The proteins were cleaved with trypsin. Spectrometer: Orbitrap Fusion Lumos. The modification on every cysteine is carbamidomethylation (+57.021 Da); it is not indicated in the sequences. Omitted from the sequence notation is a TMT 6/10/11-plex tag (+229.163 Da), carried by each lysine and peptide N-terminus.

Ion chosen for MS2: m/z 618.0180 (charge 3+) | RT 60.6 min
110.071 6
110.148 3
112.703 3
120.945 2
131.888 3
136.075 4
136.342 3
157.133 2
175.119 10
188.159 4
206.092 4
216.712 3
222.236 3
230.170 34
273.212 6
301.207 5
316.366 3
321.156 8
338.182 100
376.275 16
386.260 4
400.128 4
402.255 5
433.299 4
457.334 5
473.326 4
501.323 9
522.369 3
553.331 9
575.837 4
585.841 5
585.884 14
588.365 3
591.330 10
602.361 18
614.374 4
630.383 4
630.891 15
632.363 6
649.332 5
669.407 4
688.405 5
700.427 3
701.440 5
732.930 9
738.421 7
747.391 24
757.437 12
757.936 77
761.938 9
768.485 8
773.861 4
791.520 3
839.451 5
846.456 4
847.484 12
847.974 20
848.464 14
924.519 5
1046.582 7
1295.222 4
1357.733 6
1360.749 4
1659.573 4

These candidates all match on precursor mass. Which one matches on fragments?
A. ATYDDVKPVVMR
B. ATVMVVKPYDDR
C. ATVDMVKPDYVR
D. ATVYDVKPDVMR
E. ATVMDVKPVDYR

E

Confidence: 0.99
Ions assigned:
338.182,y2
757.936,b10²⁺
230.170,whole tag
747.391,b5
602.361,b7²⁺
175.119,y1
501.323,b3
553.331,y7²⁺
321.156,y2-NH3
273.212,a1
632.363,b4
301.207,b1
649.332,y5
402.255,b2
457.334,internal-VK
473.326,a3
136.075,imm. Y
846.456,b6
700.427,b9²⁺